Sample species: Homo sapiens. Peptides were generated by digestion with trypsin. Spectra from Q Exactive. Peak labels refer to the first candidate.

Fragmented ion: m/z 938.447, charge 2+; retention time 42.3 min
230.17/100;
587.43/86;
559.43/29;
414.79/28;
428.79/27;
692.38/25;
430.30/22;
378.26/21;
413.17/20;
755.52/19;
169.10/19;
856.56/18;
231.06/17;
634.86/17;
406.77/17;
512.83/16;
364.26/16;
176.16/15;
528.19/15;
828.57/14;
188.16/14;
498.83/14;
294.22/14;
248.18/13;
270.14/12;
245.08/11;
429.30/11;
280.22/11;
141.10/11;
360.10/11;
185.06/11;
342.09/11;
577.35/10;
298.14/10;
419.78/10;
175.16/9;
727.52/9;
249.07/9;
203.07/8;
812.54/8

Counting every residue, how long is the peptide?
Its length is 13 residues.

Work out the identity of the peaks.
y2 249.07, b1 587.43, b3 755.52, b4 856.56, b6 2+ 512.83, b7 2+ 577.35, b8 2+ 634.86, b9 2+ 692.38, y2-H2O 231.06, a1 559.43, a3 727.52, a4 828.57, internal PAT 270.14, internal PAE 298.14, internal EDD-H2O 342.09, internal EDD 360.10, internal PAED 413.17, internal PAEDD 528.19, cleaved tag 230.17

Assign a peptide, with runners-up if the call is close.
{"[TMT6plex]-K[TMT6plex]PATPAEDDEDDD": "secure"}

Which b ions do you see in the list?
b1, b3, b4, b6, b7, b8 and b9.

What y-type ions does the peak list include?
y2.

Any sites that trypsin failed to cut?
No missed sites.